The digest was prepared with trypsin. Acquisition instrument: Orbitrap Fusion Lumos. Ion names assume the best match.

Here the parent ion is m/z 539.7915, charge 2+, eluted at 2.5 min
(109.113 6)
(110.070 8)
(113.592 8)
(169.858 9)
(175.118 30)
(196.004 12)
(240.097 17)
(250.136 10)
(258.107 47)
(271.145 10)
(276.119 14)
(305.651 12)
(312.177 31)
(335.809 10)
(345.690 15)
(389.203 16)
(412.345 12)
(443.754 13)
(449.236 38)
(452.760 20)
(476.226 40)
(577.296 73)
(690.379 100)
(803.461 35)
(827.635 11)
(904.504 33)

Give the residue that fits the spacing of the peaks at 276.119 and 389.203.
The residue mass of leucine or isoleucine (L/I) is 113.084, which matches the gap of 113.084.

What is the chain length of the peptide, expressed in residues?
A total of 9 residues.

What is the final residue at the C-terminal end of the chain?
Arginine, i.e. R.

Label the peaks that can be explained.
175.12 y1 +R
312.18 y2 +H
449.24 y3 +H
577.30 y4 +Q
690.38 y5 +L
345.69 y5^2+
803.46 y6 +L
904.50 y7 +T
452.76 y7^2+
276.12 b3 +SST
389.20 b4 +L
443.75 y7-H2O^2+
258.11 b3-H2O
110.07 Imm-H

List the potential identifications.
SSTLLQHHR, probability 0.99

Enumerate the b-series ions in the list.
b3 and b4.

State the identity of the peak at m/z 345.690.
mz=345.690; ion=y5^2+; description=the last 5 residues (LQHHR), charge 2+

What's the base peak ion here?
For m/z 690.379, the assignment is y5: the last 5 residues (LQHHR), charge 1+.